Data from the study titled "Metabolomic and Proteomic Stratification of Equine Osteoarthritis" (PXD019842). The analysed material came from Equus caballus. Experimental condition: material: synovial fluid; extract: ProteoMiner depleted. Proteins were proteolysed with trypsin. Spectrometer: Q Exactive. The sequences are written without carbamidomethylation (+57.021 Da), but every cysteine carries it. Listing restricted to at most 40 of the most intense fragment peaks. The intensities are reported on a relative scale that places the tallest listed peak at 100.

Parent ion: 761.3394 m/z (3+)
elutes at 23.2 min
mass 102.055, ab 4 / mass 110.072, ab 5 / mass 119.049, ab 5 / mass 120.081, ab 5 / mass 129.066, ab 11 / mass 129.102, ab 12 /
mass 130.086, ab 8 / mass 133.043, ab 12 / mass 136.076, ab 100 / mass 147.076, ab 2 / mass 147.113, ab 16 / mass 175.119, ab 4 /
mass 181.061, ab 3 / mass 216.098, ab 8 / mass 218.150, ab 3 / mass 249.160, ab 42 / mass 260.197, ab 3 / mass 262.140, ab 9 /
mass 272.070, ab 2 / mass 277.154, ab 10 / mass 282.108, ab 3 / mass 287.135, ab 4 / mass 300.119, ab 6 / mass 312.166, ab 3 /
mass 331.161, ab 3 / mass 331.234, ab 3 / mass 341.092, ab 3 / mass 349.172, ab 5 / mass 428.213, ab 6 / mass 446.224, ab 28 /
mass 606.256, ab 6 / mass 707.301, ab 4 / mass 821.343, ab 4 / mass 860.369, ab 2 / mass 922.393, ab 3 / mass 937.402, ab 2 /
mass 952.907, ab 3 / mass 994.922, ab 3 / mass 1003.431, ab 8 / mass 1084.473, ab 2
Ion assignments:
147.113	y1 +K
262.140	y2 +D
349.172	y3 +S
446.224	y4 +P
606.256	y5 +C
707.301	y6 +T
821.343	y7 +N
922.393	y8 +T
860.369	y14^2
952.907	y16^2 +NA
1003.431	y17^2 +T
277.154	b2 +YL
129.102	y1-H2O
130.086	y1-NH3
331.161	y3-H2O
428.213	y4-H2O
994.922	y17-NH3^2
249.160	a2
216.098	int TN
282.108	int PSD-H2O
287.135	int TNA
300.119	int PSD
102.055	immonium E
120.081	immonium F
133.043	immonium C(cam)
136.076	immonium Y
Suggested sequence: YLTNAYSRDEFTNTCPSDK [confident, 99%]
Mods: only the fixed ones
Molecular formula: C97H144N26O36S
Monoisotopic mass: 2280.9957 Da
Error: +0.3 ppm
Backbone bonds with an ion: 11 of 18
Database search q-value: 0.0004
Protein's organism: Equus caballus
Measured neutral mass: 2280.996 Da
Residues whose order the peaks leave open: Y1-L2, N4-A5, Y6-F11